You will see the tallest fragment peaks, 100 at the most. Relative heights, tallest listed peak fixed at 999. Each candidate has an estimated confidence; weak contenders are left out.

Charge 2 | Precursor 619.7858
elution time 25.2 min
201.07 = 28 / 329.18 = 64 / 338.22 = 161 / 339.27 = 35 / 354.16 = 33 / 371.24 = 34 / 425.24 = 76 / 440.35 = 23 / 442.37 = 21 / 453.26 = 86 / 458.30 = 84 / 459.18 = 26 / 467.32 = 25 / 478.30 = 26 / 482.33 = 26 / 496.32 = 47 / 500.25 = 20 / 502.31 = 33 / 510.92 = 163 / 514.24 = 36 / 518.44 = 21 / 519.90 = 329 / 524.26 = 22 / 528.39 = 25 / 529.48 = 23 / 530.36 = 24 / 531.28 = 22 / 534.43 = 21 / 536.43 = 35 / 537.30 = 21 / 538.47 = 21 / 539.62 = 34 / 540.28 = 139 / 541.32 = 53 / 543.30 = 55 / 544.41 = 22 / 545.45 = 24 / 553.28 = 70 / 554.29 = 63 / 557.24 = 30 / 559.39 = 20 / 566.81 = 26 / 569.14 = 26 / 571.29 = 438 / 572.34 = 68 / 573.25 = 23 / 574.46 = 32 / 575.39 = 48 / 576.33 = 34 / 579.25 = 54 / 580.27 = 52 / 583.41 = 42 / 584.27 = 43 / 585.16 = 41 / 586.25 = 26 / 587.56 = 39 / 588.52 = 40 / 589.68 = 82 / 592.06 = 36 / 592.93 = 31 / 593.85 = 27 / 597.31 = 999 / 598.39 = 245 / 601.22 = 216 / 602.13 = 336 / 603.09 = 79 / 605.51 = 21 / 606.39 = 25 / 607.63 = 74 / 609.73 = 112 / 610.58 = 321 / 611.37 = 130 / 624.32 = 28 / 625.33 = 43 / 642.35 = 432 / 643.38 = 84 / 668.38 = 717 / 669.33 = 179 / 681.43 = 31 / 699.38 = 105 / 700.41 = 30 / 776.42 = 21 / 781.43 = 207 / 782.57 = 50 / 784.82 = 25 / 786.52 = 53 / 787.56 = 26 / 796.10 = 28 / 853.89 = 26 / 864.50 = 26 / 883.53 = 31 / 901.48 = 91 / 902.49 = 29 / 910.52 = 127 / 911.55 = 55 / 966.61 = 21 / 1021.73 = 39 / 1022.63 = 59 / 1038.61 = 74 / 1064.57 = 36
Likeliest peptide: AEQELAGSDYR (confidence 99%)
Elemental formula: C51H79N15O21
Calculated monoisotopic mass: 1237.5575 Da
Mass error: -0.4 ppm
Intensity explained: 66%
Cleavages seen: 9 of 10
Protein match: Domain of unknown function domain-containing protein (FQA18_08270, A0A558GBF8)
Position in protein: 122-132
Observed mass: 1237.557 Da
Residues the ladder does not order: A1-E2
Explained peaks: y2 (338.22) | y3 (453.26) | y4 (540.28) | y5 (597.31) | y6 (668.38) | y7 (781.43) | y8 (910.52) | y9 (1038.61) | y9^2 (519.90) | b2 (201.07) | b3 (329.18) | b4 (458.30) | b5 (571.29) | b6 (642.35) | b7 (699.38) | b9 (901.48) | b10 (1064.57) | y5-H2O (579.25) | y9-H2O^2 (510.92) | b5-H2O (553.28) | b6-H2O (624.32) | b6-NH3 (625.33) | b7-H2O (681.43) | precursor-H2O^2 (610.58) | b4 13C (459.18) | y4 13C (541.32) | b5 13C (572.34) | y5 13C (598.39) | b6 13C (643.38) | y6 13C (669.33) | b7 13C (700.41) | y7 13C (782.57) | b9 13C (902.49) | y8 13C (911.55)

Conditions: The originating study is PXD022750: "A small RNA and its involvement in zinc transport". Organism(s): Haloferax volcanii. Conditions of this sample: strain: H66; genotype: wild type; material: cells; extract: cytosolic fraction; medium: Hv-Ca medium with uracil; time: exponential phase (OD650 0.6-0.74). Proteins were cut into peptides with trypsin. MS instrument: LTQ Orbitrap Velos | fragmentation: CID. The fragment scans are low resolution (about ±0.5 m/z).